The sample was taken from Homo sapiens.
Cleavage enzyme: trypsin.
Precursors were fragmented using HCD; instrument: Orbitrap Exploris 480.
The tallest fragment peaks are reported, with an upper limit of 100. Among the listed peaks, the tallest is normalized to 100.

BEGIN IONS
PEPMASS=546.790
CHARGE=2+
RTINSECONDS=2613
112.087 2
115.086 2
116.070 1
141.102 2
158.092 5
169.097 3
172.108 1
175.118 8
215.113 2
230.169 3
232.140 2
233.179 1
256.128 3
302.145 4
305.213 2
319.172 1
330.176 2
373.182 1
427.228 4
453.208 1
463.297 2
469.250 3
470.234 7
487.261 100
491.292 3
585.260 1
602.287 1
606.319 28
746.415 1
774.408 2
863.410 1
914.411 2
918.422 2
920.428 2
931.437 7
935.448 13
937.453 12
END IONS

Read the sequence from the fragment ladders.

The 2+ precursor ion, m/z 546.790, has neutral mass 1091.565 Da.

We read the y series from the C-terminus, starting from water plus a proton (19.018):
y1 175.118: +156.100 = R
y2 232.140: +57.022 = G
y3 319.172: +87.032 = S
y5 487.261: +168.089 = tentatively A + P, order unknown
y6 602.287: +115.026 = D
Intact peptide (MH+) less the final y ion: 490.29 = W with the terminal +304.21

In the b series, reading runs from the N-terminus and begins at a proton (1.007):
b1 491.292: +490.285 = W with the terminal +304.21
b2 606.319: +115.027 = D
b4 774.408: +168.089 = tentatively A + P, order unknown
Going from the last b ion to the whole peptide (MH+ minus water): 300.15 = a gap, left open

Together the steps give (tmtpro)-WD{168.089}SGR, with each open stretch written as its mass.

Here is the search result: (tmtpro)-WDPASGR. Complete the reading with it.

Gap 168.089 -> PA (168.090)
The peptide's calculated mass is 1091.568 Da.

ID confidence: 0.99
Fragment annotation: 112.087 (imm. R-NH3), 141.102 (internal PA-CO), 158.092 (y1-NH3), 169.097 (internal PA), 175.118 (y1), 215.113 (y2-NH3), 232.140 (y2), 256.128 (internal PAS), 302.145 (y3-NH3), 305.213 (tag ion), 319.172 (y3), 373.182 (y4-NH3), 463.297 (a1), 469.250 (y5-H2O), 470.234 (y5-NH3), 487.261 (y5), 491.292 (b1), 585.260 (y6-NH3), 602.287 (y6), 606.319 (b2), 746.415 (a4), 774.408 (b4)